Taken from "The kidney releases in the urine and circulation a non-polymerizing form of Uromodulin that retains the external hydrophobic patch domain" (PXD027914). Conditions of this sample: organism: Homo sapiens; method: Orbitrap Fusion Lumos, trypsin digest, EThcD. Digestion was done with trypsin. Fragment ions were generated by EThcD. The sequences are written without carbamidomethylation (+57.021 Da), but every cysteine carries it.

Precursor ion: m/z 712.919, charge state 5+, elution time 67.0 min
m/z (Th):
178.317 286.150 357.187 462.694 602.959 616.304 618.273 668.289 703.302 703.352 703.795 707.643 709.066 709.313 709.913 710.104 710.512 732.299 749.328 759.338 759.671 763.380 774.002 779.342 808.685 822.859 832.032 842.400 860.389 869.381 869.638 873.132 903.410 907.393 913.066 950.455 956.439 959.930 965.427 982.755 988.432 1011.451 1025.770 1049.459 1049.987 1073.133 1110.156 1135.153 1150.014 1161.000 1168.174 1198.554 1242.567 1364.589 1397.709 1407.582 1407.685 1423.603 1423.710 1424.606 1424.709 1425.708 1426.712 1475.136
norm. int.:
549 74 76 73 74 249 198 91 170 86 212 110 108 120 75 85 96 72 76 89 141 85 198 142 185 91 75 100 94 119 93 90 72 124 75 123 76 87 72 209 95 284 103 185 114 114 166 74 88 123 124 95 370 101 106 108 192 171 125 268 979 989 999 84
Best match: SERPEEPNQASDAESMLPIDEHVEEGHDAEGR
How sure: 0.99
PTMs: none | Formula: C144H222N44O60S | Calculated mass: 3559.5394 Da | Bonds covered: 18 of 31 | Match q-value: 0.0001 | Measured neutral mass: 3559.559 Da | Order taken from the database: S1-E2, R3-P4, E6-P7, A10-S11, D12-E14, M16-I19, H22-V23, E25-G26, H27-D28, E30-G31
Peak identities: 616.30 = c5; 618.27 = y11^2; 668.29 = z6; 709.31 = p-H2O^5; 732.30 = z13^2; 774.00 = z21^3; 779.34 = c14^2; 822.86 = c15^2; 832.03 = y23^3; 842.40 = c7; 860.39 = c23^3; 869.38 = z24^3; 903.41 = c24^3; 907.39 = z25^3; 956.44 = c8; 965.43 = c26^3; 982.76 = z27^3; 1025.77 = z28^3; 1049.46 = c28^3; 1049.99 = c19^2; 1073.13 = c29^3; 1110.16 = z30^3; 1135.15 = c31^3; 1242.57 = c11; 1364.59 = y12